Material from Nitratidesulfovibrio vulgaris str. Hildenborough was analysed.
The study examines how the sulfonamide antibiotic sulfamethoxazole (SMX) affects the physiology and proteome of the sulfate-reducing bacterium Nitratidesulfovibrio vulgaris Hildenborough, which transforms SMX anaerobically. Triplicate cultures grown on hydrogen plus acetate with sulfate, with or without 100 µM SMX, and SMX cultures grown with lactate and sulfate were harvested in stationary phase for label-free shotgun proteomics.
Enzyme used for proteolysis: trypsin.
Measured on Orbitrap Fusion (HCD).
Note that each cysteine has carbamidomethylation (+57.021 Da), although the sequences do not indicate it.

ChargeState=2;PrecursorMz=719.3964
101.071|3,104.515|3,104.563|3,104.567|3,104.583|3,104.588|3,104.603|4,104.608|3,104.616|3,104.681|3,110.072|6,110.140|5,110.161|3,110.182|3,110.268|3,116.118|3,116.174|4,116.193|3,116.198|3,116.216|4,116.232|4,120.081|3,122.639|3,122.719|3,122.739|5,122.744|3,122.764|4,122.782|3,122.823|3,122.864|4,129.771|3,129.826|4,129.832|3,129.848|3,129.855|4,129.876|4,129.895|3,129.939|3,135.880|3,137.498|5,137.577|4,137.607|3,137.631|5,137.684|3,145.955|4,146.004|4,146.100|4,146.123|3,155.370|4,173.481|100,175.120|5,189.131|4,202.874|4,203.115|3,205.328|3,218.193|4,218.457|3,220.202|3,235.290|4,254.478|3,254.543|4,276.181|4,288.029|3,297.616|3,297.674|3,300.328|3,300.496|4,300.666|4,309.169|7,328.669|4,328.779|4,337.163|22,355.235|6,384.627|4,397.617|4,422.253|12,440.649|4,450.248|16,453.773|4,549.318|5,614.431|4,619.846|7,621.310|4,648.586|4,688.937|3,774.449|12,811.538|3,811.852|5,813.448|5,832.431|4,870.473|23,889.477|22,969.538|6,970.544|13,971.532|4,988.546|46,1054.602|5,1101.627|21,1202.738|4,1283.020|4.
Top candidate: AGAHIVDTAIGASVR, 0.90
PTMs: none | Chemical formula: C61H104N20O20 | Calculated mass: 1436.7736 Da | Mass error: +3.2 ppm | Share of listed intensity explained: 32% | Bonds covered: 6 of 14 | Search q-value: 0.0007 | From protein: Pyruvate carboxylase (DVU_1834, Q72B06) | Protein's organism: Nitratidesulfovibrio vulgaris | Neutral mass: 1436.778 Da
Fragment annotation: 988.546 -> y10, 889.477 -> y9, 337.163 -> b4, 1101.627 -> y11, 450.248 -> b5, 970.544 -> y10-H2O, 774.449 -> y8, 422.253 -> a5, 309.169 -> a4, 619.846 -> y12++, 110.072 -> imm(H), 175.120 -> y1, 549.318 -> b6, 101.071 -> a2